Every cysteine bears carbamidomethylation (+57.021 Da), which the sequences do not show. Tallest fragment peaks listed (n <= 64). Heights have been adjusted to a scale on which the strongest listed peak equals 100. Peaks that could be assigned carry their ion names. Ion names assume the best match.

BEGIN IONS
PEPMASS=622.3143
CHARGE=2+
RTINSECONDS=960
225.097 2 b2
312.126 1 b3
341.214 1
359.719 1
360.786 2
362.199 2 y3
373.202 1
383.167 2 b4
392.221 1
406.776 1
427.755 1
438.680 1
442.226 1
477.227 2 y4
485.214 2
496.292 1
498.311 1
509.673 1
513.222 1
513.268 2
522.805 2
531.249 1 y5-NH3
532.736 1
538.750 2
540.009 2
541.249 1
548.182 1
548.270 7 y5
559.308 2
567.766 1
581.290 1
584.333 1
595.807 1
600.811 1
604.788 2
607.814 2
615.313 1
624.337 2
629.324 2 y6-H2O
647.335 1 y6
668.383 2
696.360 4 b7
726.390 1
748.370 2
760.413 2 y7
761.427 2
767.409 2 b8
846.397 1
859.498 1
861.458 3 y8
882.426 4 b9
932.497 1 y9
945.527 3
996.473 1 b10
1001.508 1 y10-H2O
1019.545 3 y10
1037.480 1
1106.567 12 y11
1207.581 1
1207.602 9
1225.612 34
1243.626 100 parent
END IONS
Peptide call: HSSATLVADNTK
P(correct): 0.99
Elemental formula: C51H86N16O20
Error: -5.1 ppm
Intensity explained: 60%
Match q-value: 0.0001
Species: Caulobacter vibrioides
Observed mass: 1242.614 Da
Stretches of unproven order: T11-K12

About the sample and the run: Organism: Caulobacter vibrioides NA1000. Sample details: strain: NA1000; medium: PYE. The digest was prepared with trypsin. Instrument = timsTOF Pro.